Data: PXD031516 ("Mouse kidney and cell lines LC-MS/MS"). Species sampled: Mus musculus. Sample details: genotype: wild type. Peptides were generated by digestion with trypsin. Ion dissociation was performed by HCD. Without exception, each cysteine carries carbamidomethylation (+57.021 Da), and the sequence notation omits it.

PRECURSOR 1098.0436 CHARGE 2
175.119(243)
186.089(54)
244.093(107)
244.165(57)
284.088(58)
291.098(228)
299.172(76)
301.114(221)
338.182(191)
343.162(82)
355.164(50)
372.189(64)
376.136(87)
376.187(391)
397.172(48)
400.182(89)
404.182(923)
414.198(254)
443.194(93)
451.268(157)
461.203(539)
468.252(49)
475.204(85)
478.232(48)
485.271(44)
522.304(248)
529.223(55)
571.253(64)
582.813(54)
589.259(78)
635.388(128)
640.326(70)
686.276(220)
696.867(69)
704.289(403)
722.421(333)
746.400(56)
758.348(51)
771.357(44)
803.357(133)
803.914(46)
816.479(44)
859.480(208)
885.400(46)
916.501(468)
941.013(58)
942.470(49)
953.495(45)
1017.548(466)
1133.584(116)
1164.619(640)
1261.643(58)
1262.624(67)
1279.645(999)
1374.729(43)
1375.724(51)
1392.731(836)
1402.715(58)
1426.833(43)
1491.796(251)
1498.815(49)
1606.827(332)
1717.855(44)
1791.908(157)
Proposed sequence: (+27.99)-FDLGQDVIDFTGHSLALYR
Posterior probability: 85%
Chemical formula: C100H147N25O31
Calculated mass: 2194.0695 Da
Precursor error: +1.4 ppm
Explained intensity: 89%
Bonds covered: 17 of 18
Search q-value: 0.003
Protein: Rab GDP dissociation inhibitor beta (Gdi2, Q61598)
Position in protein: 175-193
Species: Mus musculus
Peak labels:
175.119 y1 +R
338.182 y2 +Y
451.268 y3 +L
522.304 y4 +A
635.388 y5 +L
722.421 y6 +S
859.480 y7 +H
916.501 y8 +G
1017.548 y9 +T
1164.619 y10 +F
582.813 y10++
1279.645 y11 +D
640.326 y11++
1392.731 y12 +I
696.867 y12++
1491.796 y13 +V
746.400 y13++
1606.827 y14 +D
803.914 y14++
1791.908 y16 +GQ
291.098 b2 +(+27.99)-FD
404.182 b3 +L
461.203 b4 +G
589.259 b5 +Q
704.289 b6 +D
803.357 b7 +V
1261.643 y11-H2O
1262.624 y11-NH3
1374.729 y12-H2O
1717.855 y15-NH3
443.194 b4-H2O
571.253 b5-H2O
686.276 b6-H2O
376.187 a3
186.089 GQ internal
244.093 QD internal
299.172 LGQ internal
301.114 GQD internal
343.162 QDV internal
400.182 GQDV internal
414.198 DLGQ internal
1375.724 y12-H2O 13C